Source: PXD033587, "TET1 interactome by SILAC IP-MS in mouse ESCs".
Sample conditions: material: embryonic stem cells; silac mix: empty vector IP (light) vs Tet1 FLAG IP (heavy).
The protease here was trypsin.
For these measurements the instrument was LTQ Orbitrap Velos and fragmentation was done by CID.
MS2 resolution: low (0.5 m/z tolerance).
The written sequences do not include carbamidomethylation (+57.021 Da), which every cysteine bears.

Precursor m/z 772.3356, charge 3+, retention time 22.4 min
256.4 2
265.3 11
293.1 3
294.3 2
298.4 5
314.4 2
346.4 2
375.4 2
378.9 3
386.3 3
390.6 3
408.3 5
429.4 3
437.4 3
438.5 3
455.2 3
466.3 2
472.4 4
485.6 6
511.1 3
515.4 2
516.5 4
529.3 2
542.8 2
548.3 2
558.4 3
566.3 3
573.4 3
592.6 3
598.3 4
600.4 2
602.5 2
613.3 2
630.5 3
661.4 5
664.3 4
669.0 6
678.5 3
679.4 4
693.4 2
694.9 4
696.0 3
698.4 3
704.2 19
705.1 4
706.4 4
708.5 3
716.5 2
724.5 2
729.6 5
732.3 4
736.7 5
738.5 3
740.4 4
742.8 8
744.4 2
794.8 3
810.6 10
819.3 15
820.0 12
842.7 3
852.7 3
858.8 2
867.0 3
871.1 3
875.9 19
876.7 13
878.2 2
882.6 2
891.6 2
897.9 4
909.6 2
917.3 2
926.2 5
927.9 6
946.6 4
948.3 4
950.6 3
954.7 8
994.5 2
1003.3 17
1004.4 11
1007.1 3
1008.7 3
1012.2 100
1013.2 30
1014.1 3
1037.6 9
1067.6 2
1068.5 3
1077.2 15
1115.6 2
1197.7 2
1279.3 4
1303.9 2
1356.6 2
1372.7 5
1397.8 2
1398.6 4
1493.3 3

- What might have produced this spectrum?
  YEDGTLDDGEYNPTDDRPSR [near certain, 99%]

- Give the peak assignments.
  515.4 (y4), 704.2 (y12^2), 819.3 (y14^2), 875.9 (y15^2), 954.7 (y17^2), 1012.2 (y18^2), 293.1 (b2), 566.3 (b5), 679.4 (b6), 265.3 (a2), 1003.3 (y18-18^2 or y18-17^2)